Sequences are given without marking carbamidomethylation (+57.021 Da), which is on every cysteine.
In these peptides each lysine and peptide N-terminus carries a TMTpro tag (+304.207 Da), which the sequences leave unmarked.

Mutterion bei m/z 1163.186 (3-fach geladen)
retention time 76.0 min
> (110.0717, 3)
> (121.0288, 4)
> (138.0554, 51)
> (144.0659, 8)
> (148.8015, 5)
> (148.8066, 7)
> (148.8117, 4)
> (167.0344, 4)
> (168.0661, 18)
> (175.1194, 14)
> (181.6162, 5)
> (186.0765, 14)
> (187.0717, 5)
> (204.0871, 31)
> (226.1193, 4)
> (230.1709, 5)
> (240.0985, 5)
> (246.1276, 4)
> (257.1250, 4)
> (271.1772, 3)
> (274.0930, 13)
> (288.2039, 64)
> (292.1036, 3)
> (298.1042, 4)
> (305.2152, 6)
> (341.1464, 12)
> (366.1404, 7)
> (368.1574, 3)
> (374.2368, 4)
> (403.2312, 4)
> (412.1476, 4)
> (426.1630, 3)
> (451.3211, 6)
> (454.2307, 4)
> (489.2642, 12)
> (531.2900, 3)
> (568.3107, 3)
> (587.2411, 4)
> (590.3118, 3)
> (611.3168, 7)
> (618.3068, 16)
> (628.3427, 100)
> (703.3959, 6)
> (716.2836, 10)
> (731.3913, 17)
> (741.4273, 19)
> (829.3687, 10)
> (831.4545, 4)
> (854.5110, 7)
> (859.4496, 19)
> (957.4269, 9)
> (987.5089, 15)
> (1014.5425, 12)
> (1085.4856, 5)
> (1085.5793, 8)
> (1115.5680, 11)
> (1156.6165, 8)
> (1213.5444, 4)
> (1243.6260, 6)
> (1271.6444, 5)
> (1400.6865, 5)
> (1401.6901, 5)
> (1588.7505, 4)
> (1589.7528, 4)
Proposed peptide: S(+79.97)DELQQQQGEEDGAGMEDAACLLPGADLR - secure
Mods: phosphorylation on S1
Molecular formula: C132[13C]7H225N38[15N]2O58PS2
Calculated monoisotopic mass: 3486.5241 Da
Share of listed intensity explained: 66%
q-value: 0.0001
Taxon: Mus musculus
Residues whose order the peaks leave open: S1-D2, Q8-A14, G15-M16, G25-A26
Fragment matches:
mz,ion
175.1194,y1
288.2039,y2
403.2312,y3
531.2900,y5
628.3427,y6
741.4273,y7
854.5110,y8
1014.5425,y9
1085.5793,y10
1156.6165,y11
1271.6444,y12
1400.6865,y13
1588.7505,y15
587.2411,b2
716.2836,b3
829.3687,b4
957.4269,b5
1085.4856,b6
1213.5444,b7
271.1772,y2-NH3
611.3168,y6-NH3
489.2642,b2-H3PO4
618.3068,b3-H3PO4
731.3913,b4-H3PO4
859.4496,b5-H3PO4
987.5089,b6-H3PO4
1115.5680,b7-H3PO4
1243.6260,b8-H3PO4
187.0717,internal GE
226.1193,internal PGA
257.1250,internal QQ
341.1464,internal PGAD
454.2307,internal PGADL
305.2152,whole tag
1401.6901,y13 M+1
1589.7528,y15 M+1

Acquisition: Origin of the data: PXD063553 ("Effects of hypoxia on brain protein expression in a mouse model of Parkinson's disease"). The analysed material came from Mus musculus. Substantia nigra lysed in urea/SDS EPPS buffer, reduced, alkylated, SP3 cleanup, Lys-C/trypsin digestion, TMTpro labelling and pooling; Fe-NTA phosphopeptide enrichment, flow-through for total proteome with basic reversed-phase fractionation; Orbitrap Fusion Lumos/Eclipse LC-MS/MS. Conditions of this sample: strain: C57BL/6J; material: substantia nigra; extract: phosphopeptide enrichment (Fe-NTA); method: TMTpro multiplex, Orbitrap LC-MS/MS; mixed conditions: alpha-synuclein monomer or preformed fibril injection, normoxia (21% oxygen) or hypoxia (11% oxygen). Peptides were generated by digestion with trypsin. Which fragmentation method? HCD.